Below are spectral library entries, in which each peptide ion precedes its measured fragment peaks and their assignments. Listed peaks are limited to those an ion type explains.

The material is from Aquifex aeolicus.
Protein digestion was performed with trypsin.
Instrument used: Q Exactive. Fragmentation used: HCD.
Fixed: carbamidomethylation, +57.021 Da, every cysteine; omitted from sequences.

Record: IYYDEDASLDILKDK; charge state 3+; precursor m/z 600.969
```
m/z=187.108, I=6 "y3-NH3++"
m/z=249.159, I=100 "a2"
m/z=262.140, I=18 "y2"
m/z=277.155, I=28 "b2"
m/z=360.104, I=14 "int(DED)"
m/z=390.234, I=24 "y3"
m/z=408.143, I=9 "int(YDE)"
m/z=431.141, I=7 "int(DEDA)"
m/z=442.162, I=7 "int(YYD)"
m/z=501.796, I=6 "y9++"
m/z=503.318, I=23 "y4"
m/z=523.170, I=11 "int(YDED)"
m/z=559.309, I=6 "y10++"
m/z=614.826, I=7 "y11-H2O++"
m/z=616.406, I=17 "y5"
m/z=623.825, I=16 "y11++"
m/z=681.340, I=21 "y12++"
m/z=731.431, I=38 "y6"
m/z=762.874, I=33 "y13++"
m/z=844.515, I=19 "y7"
m/z=931.549, I=35 "y8"
m/z=1002.585, I=23 "y9"
m/z=1117.615, I=26 "y10"
m/z=1228.656, I=8 "y11-H2O"
m/z=1246.647, I=19 "y11"
m/z=1361.680, I=30 "y12"
```
Match confidence: firm

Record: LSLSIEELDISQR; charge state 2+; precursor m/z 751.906
```
m/z=173.129, I=20 "a2"
m/z=175.119, I=7 "y1"
m/z=183.113, I=5 "b2-H2O"
m/z=201.123, I=30 "b2"
m/z=215.139, I=3 "int(IE-CO)"
m/z=243.133, I=4 "int(IE)"
m/z=259.092, I=2 "int(EE)"
m/z=270.145, I=8 "int(SLS-H2O)"
m/z=288.155, I=6 "int(SLS)"
m/z=296.197, I=23 "b3-H2O"
m/z=303.177, I=4 "y2"
m/z=312.155, I=3 "int(SIE-H2O)"
m/z=314.206, I=5 "b3"
m/z=330.165, I=3 "int(SIE)"
m/z=372.176, I=3 "int(IEE)"
m/z=373.244, I=3 "a4"
m/z=383.229, I=29 "b4-H2O"
m/z=390.209, I=20 "y3"
m/z=401.239, I=13 "b4"
m/z=443.249, I=2 "int(LSIE)"
m/z=459.208, I=3 "int(SIEE)"
m/z=485.262, I=1 "int(IEEL)"
m/z=496.312, I=3 "b5-H2O"
m/z=503.294, I=25 "y4"
m/z=551.788, I=1 "y9++"
m/z=618.320, I=26 "y5"
m/z=625.353, I=1 "b6-H2O"
m/z=731.404, I=27 "y6"
m/z=754.394, I=2 "b7-H2O"
m/z=772.411, I=2 "b7"
m/z=842.438, I=3 "y7-H2O"
m/z=860.447, I=45 "y7"
m/z=971.479, I=9 "y8-H2O"
m/z=989.489, I=100 "y8"
m/z=1102.573, I=42 "y9"
m/z=1171.595, I=5 "y10-H2O"
m/z=1189.605, I=64 "y10"
m/z=1302.690, I=10 "y11"
m/z=1389.725, I=7 "y12"
```
Match confidence: firm

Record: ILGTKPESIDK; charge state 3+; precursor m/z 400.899
```
m/z=199.180, I=87 "a2"
m/z=227.175, I=26 "b2"
m/z=262.139, I=21 "y2"
m/z=314.135, I=10 "int(PES)"
m/z=367.235, I=6 "b4-H2O"
m/z=408.726, I=12 "y7++"
m/z=427.220, I=6 "int(PESI)"
m/z=462.257, I=16 "y4"
m/z=478.755, I=5 "y9-H2O++"
m/z=487.761, I=46 "y9++"
m/z=542.243, I=17 "int(PESID)"
m/z=544.307, I=25 "y10++"
m/z=591.300, I=5 "y5"
m/z=670.339, I=12 "y6-H2O"
m/z=688.348, I=100 "y6"
m/z=816.453, I=8 "y7"
m/z=974.511, I=5 "y9"
```
Match confidence: firm

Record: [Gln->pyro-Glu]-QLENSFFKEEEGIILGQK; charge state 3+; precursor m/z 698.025
```
m/z=159.076, I=8 "int(EG-CO)"
m/z=171.113, I=12 "int(GI)"
m/z=186.087, I=8 "int(GQ)"
m/z=187.072, I=23 "int(EG)"
m/z=197.129, I=73 "a2"
m/z=199.181, I=16 "int(II-CO)"
m/z=202.083, I=8 "int(NS)"
m/z=215.139, I=12 "int(LE-CO)"
m/z=225.123, I=46 "b2"
m/z=226.083, I=17 "int(EN-H2O)"
m/z=227.175, I=14 "int(II)"
m/z=241.082, I=15 "int(EE-H2O)"
m/z=243.134, I=11 "int(LE)"
m/z=244.093, I=17 "int(EN)"
m/z=258.144, I=18 "y2-NH3"
m/z=259.091, I=11 "int(EE)"
m/z=275.170, I=10 "y2"
m/z=276.171, I=25 "int(FK)"
m/z=284.197, I=13 "int(GII)"
m/z=299.172, I=8 "int(LGQ)"
m/z=300.155, I=9 "int(EGI)"
m/z=315.166, I=9 "y3-NH3"
m/z=326.172, I=8 "a3"
m/z=332.193, I=90 "y3"
m/z=349.152, I=8 "int(NSF)"
m/z=354.167, I=25 "b3"
m/z=387.188, I=10 "int(KEE)"
m/z=445.277, I=91 "y4"
m/z=468.208, I=17 "b4"
m/z=516.230, I=11 "int(KEEE)"
m/z=534.257, I=9 "int(FKEE)"
m/z=537.230, I=55 "b5-H2O"
m/z=555.241, I=47 "b5"
m/z=558.362, I=100 "y5"
m/z=622.351, I=39 "y11++"
m/z=671.447, I=19 "y6"
m/z=684.300, I=30 "b6-H2O"
m/z=695.883, I=24 "y12++"
m/z=702.304, I=16 "b6"
m/z=728.467, I=93 "y7"
m/z=769.415, I=22 "y13++"
m/z=803.926, I=9 "y14-H2O++"
m/z=812.934, I=24 "y14++"
m/z=839.502, I=9 "y8-H2O"
m/z=849.380, I=11 "b7"
m/z=857.510, I=48 "y8"
m/z=861.448, I=20 "y15-NH3++"
m/z=869.952, I=14 "y15++"
m/z=870.457, I=23 "y15++ isotope"
m/z=986.555, I=26 "y9"
m/z=1089.491, I=8 "b9-NH3"
m/z=1097.575, I=14 "y10-H2O"
m/z=1115.596, I=30 "y10"
m/z=1235.557, I=21 "b10"
m/z=1243.700, I=9 "y11"
m/z=1421.627, I=15 "b12"
```
Match confidence: firm